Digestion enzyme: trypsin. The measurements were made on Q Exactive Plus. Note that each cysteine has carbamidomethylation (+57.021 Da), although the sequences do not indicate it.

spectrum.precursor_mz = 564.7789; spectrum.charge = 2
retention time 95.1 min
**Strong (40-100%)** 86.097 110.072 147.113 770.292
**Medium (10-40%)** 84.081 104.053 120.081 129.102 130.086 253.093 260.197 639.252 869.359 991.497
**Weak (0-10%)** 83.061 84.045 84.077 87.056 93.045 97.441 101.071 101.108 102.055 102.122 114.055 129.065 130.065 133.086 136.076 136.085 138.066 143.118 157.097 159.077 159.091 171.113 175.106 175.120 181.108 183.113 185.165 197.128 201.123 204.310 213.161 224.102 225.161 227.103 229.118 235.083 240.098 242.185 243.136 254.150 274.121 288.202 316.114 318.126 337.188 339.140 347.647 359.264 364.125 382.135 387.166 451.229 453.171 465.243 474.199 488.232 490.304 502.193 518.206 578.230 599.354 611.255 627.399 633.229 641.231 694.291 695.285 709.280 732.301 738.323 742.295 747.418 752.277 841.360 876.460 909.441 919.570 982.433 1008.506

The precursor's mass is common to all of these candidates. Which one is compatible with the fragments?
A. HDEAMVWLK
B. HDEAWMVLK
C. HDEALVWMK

Option B. Looking at matched b and y ions, we get 10 for A, 14 for B and 8 for C.

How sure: confident
Interpreted peaks: imm E-H2O at 84.045; imm K-NH3 at 84.081; imm L/I at 86.097; imm K at 101.108; imm E at 102.055; imm M at 104.053; imm H at 110.072; y1-H2O at 129.102; y1-NH3 at 130.086; y1 at 147.113; imm W at 159.091; internal-VL-CO at 185.165; internal-VL at 213.161; b2-H2O at 235.083; y2-H2O at 242.185; b2 at 253.093; y2 at 260.197; internal-DEA at 316.114; internal-WM at 318.126; y3 at 359.264; b3-H2O at 364.125; b3 at 382.135; internal-EAW at 387.166; b4 at 453.171; internal-AWMV at 488.232; y4 at 490.304; internal-DEAW at 502.193; internal-EAWM at 518.206; a5 at 611.255; b5 at 639.252; a6 at 742.295; y6 at 747.418; b6-H2O at 752.277; b6 at 770.292; a7 at 841.360; b7 at 869.359; y7 at 876.460; b8 at 982.433; y8 at 991.497